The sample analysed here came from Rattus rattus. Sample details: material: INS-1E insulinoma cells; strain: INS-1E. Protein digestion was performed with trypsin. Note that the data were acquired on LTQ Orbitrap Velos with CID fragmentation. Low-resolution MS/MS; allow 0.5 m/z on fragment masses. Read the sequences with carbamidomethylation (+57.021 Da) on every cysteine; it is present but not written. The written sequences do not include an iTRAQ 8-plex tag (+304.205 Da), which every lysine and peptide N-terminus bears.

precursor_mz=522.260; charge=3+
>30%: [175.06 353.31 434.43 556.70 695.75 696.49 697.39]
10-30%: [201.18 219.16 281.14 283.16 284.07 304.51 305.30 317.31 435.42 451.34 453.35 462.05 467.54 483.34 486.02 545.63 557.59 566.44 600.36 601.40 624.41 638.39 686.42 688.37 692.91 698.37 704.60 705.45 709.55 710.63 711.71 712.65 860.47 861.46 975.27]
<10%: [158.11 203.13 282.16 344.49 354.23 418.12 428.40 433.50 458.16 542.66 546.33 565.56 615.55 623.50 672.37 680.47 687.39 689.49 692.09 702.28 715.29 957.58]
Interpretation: ERDYPFYDR (very high)
Molecular formula: C64[13C]7H101N18[15N]O21; Monoisotopic mass: 1563.7625 Da; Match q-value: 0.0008
Fragment matches:
175.06,y1 +R
453.35,y3 +YD
600.36,y4 +F
697.39,y5 +P
860.47,y6 +Y
566.44,y8++ +RD
434.43,b1 +E
705.45,b3 +RD
353.31,b3++
483.34,b5++ +YP
556.70,b6++ +F
638.39,b7++ +Y
695.75,b8++ +D
158.11,y1-NH3
698.37,y5 iso1
861.46,y6 iso1